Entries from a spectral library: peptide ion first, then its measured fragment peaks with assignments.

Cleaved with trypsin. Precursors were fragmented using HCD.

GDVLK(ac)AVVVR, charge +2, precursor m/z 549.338
{84.081, 25%} {86.097, 85%}[Imm-L/I] {92.017, 7%}
{110.072, 10%} {115.022, 5%} {118.032, 39%}
{120.081, 13%} {126.091, 43%}[Imm-K(ac)-NH3] {127.050, 5%}
{129.102, 9%} {132.102, 12%} {133.032, 7%}
{138.091, 13%} {142.032, 7%} {143.118, 10%}[Imm-K(ac)]
{158.093, 5%}[y1-NH3] {160.042, 8%} {171.113, 5%}[int AV]
{173.056, 8%}[b2] {175.119, 37%}[y1] {185.128, 7%}
{185.165, 7%}[int VL-CO] {199.108, 5%} {199.144, 5%}[int VV]
{201.123, 5%} {213.160, 5%}[int VL] {219.149, 5%}
{226.119, 6%} {227.103, 11%} {231.113, 9%}
{232.064, 7%} {242.150, 6%}[int K(ac)A] {244.129, 11%}[a3]
{257.160, 10%}[y2-NH3] {262.056, 14%} {270.181, 6%}[int AVV]
{272.124, 49%}[b3] {274.187, 16%}[y2] {284.197, 14%}[int LK(ac)]
{305.063, 9%} {314.172, 5%} {335.716, 8%}
{339.203, 5%} {341.218, 9%}[int K(ac)AV] {343.160, 7%}
{355.234, 6%}[int LK(ac)A] {357.235, 7%}[y6²⁺] {373.255, 25%}[y3]
{383.077, 5%} {383.269, 5%} {385.207, 10%}[b4]
{413.779, 19%}[y7²⁺] {463.312, 7%}[y8²⁺] {472.324, 28%}[y4]
{531.095, 5%} {543.361, 100%}[y5] {555.316, 7%}[b5]
{571.814, 6%} {573.309, 9%} {670.426, 7%}
{686.397, 8%} {702.397, 8%} {713.466, 85%}[y6]
{826.551, 41%}[y7]
Confidence: 90%